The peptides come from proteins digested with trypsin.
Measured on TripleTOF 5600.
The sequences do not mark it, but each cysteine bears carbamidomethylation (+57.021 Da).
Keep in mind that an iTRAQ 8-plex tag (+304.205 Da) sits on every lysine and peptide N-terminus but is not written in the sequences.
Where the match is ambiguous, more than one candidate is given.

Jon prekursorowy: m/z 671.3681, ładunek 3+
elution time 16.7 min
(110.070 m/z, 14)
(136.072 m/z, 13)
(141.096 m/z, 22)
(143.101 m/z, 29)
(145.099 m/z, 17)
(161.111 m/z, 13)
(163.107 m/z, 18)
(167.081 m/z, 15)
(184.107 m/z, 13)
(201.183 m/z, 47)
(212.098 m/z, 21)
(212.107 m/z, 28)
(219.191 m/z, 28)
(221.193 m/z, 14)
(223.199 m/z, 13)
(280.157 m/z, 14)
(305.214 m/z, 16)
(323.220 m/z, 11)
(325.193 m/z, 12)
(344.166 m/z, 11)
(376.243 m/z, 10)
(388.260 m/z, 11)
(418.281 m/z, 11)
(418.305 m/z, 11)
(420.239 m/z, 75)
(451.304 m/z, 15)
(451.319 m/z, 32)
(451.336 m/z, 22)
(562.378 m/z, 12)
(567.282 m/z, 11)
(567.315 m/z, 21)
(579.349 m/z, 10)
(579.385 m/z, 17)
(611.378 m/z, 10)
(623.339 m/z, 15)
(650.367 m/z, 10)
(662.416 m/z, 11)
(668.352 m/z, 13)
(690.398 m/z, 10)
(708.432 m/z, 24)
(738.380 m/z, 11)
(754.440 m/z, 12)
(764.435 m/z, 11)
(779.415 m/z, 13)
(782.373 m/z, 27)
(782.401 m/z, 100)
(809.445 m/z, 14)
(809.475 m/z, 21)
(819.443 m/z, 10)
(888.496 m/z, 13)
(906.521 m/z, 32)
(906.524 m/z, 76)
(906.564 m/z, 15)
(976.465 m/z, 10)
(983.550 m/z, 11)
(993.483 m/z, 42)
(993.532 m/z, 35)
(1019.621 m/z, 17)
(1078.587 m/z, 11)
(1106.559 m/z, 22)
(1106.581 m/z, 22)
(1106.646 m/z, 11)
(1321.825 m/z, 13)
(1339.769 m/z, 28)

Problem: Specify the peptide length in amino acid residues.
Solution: 12 residues in total.

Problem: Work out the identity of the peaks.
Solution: 451.319 y1, 579.385 y2, 708.432 y3, 809.475 y4, 906.521 y5, 1019.621 y6, 420.239 b1, 567.315 b2, 668.352 b3, 782.401 b4, 993.483 b6, 1106.581 b7, 690.398 y3-H2O, 888.496 y5-H2O, 976.465 b6-NH3, 1078.587 a7, 305.214 tag ion

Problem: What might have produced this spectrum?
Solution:
#1 DFTNPNLPTEQK [99%]

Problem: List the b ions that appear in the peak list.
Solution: b1, b2, b3, b4, b6 and b7.

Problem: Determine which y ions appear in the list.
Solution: y1, y2, y3, y4, y5 and y6.